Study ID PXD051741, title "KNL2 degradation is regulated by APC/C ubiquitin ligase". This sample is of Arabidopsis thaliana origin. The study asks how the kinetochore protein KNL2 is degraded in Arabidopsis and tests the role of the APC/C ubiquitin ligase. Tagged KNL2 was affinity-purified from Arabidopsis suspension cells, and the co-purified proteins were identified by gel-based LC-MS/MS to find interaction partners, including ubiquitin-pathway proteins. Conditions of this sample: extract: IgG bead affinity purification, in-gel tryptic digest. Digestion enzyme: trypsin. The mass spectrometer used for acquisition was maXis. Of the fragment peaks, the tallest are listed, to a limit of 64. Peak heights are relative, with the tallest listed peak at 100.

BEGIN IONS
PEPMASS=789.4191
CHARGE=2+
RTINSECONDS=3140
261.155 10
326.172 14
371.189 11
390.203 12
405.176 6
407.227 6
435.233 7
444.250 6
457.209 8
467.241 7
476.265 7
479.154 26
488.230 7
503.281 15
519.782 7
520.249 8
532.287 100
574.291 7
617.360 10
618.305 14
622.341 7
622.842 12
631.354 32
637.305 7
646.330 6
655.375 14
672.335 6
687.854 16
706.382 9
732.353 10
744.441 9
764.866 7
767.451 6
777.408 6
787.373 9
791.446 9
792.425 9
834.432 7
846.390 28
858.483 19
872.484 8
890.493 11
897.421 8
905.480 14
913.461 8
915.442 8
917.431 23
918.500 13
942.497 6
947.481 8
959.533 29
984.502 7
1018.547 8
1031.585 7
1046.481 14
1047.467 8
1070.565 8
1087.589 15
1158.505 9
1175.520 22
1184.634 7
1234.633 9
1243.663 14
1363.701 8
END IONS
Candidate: ITEFQTNLVPYPR, 99%
Chemical formula: C73H112N18O21
Share of listed intensity explained: 33%
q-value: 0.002
Cleavage: one end was not made by the enzyme
Fragment ions: b3-H2O at 326.172, internal EFQ at 405.176, y3 at 435.233, y4 at 532.287, y5 at 631.354, y6 at 744.441, y7 at 858.483, y8-NH3 at 942.497, b8 at 947.481, y8 at 959.533, y9-NH3 at 1070.565, y9 at 1087.589, y11 at 1363.701